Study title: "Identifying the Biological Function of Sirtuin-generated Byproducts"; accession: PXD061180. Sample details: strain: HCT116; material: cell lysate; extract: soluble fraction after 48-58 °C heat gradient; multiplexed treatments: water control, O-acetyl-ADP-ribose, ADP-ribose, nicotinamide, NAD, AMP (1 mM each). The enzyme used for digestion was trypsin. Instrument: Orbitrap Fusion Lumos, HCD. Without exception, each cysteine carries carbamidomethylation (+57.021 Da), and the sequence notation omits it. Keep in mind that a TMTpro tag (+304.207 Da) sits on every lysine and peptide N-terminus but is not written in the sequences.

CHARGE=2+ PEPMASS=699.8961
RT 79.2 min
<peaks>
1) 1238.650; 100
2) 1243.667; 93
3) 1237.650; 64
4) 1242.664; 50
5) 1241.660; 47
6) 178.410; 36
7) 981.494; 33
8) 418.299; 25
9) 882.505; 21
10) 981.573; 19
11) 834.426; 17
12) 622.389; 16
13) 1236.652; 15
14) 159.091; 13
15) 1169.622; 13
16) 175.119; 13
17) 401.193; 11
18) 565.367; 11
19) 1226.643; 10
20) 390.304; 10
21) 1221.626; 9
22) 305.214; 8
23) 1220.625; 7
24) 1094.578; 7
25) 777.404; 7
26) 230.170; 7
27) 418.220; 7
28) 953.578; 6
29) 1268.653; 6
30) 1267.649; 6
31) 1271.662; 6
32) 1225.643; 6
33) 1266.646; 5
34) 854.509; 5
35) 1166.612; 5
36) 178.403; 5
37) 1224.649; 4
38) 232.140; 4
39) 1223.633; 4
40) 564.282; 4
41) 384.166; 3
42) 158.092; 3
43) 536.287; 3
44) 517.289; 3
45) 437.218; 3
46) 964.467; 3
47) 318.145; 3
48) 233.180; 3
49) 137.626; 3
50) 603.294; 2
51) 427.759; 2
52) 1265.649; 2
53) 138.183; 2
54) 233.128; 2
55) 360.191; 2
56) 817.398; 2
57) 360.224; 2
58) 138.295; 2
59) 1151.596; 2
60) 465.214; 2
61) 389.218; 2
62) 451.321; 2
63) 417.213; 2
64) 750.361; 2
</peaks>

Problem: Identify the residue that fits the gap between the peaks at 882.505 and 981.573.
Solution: Here the gap is 99.068, a match for valine (V) with its residue mass of 99.068.

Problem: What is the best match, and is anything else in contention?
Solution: LFGPYVWGR
Est. probability: 99%

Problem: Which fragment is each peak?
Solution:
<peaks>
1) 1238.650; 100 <?>
2) 1243.667; 93 <?>
3) 1237.650; 64 <?>
4) 1242.664; 50 <?>
5) 1241.660; 47 <?>
6) 178.410; 36 <?>
7) 981.494; 33 <y8>
8) 418.299; 25 <b1>
9) 882.505; 21 <b5>
10) 981.573; 19 <b6>
11) 834.426; 17 <y7>
12) 622.389; 16 <b3>
13) 1236.652; 15 <?>
14) 159.091; 13 <imm(W)>
15) 1169.622; 13 <?>
16) 175.119; 13 <y1>
17) 401.193; 11 <y3-NH3>
18) 565.367; 11 <b2>
19) 1226.643; 10 <?>
20) 390.304; 10 <a1>
21) 1221.626; 9 <?>
22) 305.214; 8 <cleaved tag>
23) 1220.625; 7 <?>
24) 1094.578; 7 <?>
25) 777.404; 7 <y6>
26) 230.170; 7 <?>
27) 418.220; 7 <y3>
28) 953.578; 6 <a6>
29) 1268.653; 6 <?>
30) 1267.649; 6 <?>
31) 1271.662; 6 <?>
32) 1225.643; 6 <?>
33) 1266.646; 5 <?>
34) 854.509; 5 <a5>
35) 1166.612; 5 <?>
36) 178.403; 5 <?>
37) 1224.649; 4 <?>
38) 232.140; 4 <y2>
39) 1223.633; 4 <?>
40) 564.282; 4 <?>
41) 384.166; 3 <?>
42) 158.092; 3 <y1-NH3>
43) 536.287; 3 <?>
44) 517.289; 3 <y4>
45) 437.218; 3 <?>
46) 964.467; 3 <y8-NH3>
47) 318.145; 3 <int. GPY>
48) 233.180; 3 <?>
49) 137.626; 3 <?>
50) 603.294; 2 <int. PYVWG>
51) 427.759; 2 <?>
52) 1265.649; 2 <?>
53) 138.183; 2 <?>
54) 233.128; 2 <?>
55) 360.191; 2 <int. PYV>
56) 817.398; 2 <y7-NH3>
57) 360.224; 2 <?>
58) 138.295; 2 <?>
59) 1151.596; 2 <?>
60) 465.214; 2 <int. FGPY>
61) 389.218; 2 <?>
62) 451.321; 2 <?>
63) 417.213; 2 <int. GPYV>
64) 750.361; 2 <?>
</peaks>

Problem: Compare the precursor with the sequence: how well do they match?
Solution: From the calculated m/z, 699.8963, an error of -0.3 ppm follows.

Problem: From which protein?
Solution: Aminopeptidase B (RNPEP, Q9H4A4), residues 277 to 285.

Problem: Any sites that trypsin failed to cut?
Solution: No.

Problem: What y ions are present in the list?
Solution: y1, y2, y3, y4, y6, y7 and y8.